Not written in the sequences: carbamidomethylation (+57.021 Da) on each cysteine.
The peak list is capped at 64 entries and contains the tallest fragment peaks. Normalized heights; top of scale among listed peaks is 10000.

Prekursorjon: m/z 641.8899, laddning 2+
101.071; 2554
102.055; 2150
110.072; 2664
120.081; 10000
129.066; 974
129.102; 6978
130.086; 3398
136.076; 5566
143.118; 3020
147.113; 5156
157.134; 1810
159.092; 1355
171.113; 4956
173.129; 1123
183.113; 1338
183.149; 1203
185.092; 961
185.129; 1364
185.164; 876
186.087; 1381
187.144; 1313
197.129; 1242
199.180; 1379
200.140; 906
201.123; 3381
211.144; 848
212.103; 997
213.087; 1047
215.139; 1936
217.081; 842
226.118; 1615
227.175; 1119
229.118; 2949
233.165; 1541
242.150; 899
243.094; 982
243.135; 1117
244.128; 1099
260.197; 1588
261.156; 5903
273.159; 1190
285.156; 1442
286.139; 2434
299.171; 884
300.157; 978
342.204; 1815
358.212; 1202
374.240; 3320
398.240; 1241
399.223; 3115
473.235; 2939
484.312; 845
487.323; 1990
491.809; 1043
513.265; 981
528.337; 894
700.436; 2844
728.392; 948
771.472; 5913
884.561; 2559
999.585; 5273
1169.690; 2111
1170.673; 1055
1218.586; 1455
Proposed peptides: {"LGLDLANVLLNK": "99%"}
Mods: none
Intensity explained: 47%
Bonds covered: 10 of 11
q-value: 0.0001
Protein's organism: Danio rerio
Labelled peaks: 129.102 (y1-H2O), 771.472 (y7), 261.156 (y2), 999.585 (y9), 147.113 (y1), 171.113 (b2), 130.086 (y1-NH3), 374.240 (y3), 399.223 (b4), 143.118 (a2), 700.436 (y6), 884.561 (y8), 286.139 (int(GLD)), 1169.690 (y11), 487.323 (y4), 342.204 (y6-NH3²⁺), 285.156 (int(ANV)), 398.240 (int(LANV)), 244.128 (y2-NH3), 300.157 (int(DLA)), 299.171 (int(LAN))

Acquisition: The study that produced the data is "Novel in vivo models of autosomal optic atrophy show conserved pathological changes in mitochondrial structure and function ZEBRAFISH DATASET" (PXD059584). The origin of the sample is Danio rerio. Conditions of this sample: material: larval heads. The protease used was trypsin. What were the spectra measured on? Q Exactive. These are deconvoluted peaks, so an ion of higher charge, the precursor included, can appear at its 1+ m/z.